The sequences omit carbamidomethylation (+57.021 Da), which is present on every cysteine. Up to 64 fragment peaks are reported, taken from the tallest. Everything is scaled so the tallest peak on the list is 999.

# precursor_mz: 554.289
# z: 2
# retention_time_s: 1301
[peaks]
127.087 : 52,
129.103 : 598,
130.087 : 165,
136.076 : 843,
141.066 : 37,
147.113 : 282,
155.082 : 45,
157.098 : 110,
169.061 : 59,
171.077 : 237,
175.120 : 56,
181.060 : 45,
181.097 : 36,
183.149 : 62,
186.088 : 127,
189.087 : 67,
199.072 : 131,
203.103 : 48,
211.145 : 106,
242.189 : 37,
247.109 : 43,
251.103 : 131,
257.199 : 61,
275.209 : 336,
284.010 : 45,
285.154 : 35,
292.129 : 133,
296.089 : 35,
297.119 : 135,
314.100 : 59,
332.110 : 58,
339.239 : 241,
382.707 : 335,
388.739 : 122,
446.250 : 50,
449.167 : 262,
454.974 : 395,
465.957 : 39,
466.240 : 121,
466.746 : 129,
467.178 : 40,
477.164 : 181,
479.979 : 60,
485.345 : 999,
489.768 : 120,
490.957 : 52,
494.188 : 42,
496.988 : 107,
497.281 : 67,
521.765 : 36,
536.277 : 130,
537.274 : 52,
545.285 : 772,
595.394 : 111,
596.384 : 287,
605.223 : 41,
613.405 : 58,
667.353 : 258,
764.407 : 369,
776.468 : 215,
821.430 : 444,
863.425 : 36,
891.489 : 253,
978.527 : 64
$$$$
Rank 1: ESDYQPIKK (prob. 0.99)
PTMs: none
Explained intensity: 60%
Precursor neutral mass: 1106.563 Da
Residues the ladder does not order: P6-I7
Interpreted peaks: 129.103 is y1-H2O | 130.087 is y1-NH3 | 136.076 is imm Y | 147.113 is y1 | 183.149 is int. PI-CO | 189.087 is a2 | 199.072 is b2-H2O | 211.145 is int. PI | 242.189 is int. IK | 257.199 is y2-H2O | 275.209 is y2 | 292.129 is int. YQ | 314.100 is b3-H2O | 332.110 is b3 | 339.239 is int. PIK | 388.739 is y6²⁺ | 446.250 is y7²⁺ | 477.164 is b4-H2O | 485.345 is y4 | 489.768 is y8²⁺ | 494.188 is int. SDYQ | 545.285 is precursor-H2O²⁺ | 596.384 is y5-NH3 | 605.223 is b5-H2O | 613.405 is y5 | 776.468 is y6 | 891.489 is y7 | 978.527 is y8

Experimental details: Derived from Homo sapiens. The fragments were produced by HCD.